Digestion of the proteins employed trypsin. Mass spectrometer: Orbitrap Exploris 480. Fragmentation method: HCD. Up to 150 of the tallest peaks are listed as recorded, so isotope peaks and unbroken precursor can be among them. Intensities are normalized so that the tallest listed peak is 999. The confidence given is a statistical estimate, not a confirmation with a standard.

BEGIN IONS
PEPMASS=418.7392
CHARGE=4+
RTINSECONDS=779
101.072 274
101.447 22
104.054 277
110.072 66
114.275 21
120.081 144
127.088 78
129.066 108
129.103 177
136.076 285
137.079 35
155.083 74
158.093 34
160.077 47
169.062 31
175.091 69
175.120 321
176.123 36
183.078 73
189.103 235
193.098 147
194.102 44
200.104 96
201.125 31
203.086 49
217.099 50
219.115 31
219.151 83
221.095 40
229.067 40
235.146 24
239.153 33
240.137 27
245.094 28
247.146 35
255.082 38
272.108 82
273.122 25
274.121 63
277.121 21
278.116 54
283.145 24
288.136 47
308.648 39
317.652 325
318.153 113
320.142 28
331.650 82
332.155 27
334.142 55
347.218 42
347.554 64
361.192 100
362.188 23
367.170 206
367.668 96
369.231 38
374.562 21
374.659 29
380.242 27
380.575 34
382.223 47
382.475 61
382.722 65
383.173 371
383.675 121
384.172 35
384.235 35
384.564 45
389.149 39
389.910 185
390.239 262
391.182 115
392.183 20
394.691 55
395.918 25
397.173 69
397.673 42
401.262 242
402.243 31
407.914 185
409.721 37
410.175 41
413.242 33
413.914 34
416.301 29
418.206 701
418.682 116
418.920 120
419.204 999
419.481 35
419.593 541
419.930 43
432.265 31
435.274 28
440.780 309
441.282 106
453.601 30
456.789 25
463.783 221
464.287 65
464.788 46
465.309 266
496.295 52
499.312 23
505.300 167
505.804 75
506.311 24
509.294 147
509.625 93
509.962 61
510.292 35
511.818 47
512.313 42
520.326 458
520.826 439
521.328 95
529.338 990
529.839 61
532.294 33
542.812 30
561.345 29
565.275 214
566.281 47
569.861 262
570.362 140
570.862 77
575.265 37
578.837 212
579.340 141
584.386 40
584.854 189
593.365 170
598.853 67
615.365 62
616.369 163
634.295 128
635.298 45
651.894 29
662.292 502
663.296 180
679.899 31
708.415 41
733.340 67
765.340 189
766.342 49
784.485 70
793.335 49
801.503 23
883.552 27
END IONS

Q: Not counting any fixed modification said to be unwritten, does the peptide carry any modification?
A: Nope.

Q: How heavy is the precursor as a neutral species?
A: 1670.928 Da, obtained as 4 × (m/z − 1.00728).

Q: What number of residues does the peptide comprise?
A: Number of residues: 16.

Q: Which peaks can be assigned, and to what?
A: y1 +R (175.120) | y3 +KI (416.301) | y5 +PA (584.386) | y7(2+) +RE (435.274) | y8(2+) +G (463.783) | y9(2+) +L (520.326) | y9(3+) (347.218) | y10(2+) +V (569.861) | y10(3+) (380.242) | y12(2+) +GY (679.899) | y12(3+) (453.601) | y13(2+) +G (708.415) | b2 +GA (129.066) | y1-NH3 (158.093) | y9-NH3(2+) (511.818) | y10-NH3(2+) (561.345) | a2 (101.072) | immonium Y (136.076) | immonium Y isotope (137.079) | y1 isotope (176.123) | y10(3+) isotope (380.575) | y8(2+) isotope (464.287) | y8(2+) 2nd isotope (464.788) | y9(2+) isotope (520.826) | y9(2+) 2nd isotope (521.328) | y10(2+) isotope (570.362) | y10(2+) 2nd isotope (570.862)

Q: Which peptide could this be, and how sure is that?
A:
#1 GAQGGYVLGREPAKIR, near certain, 99%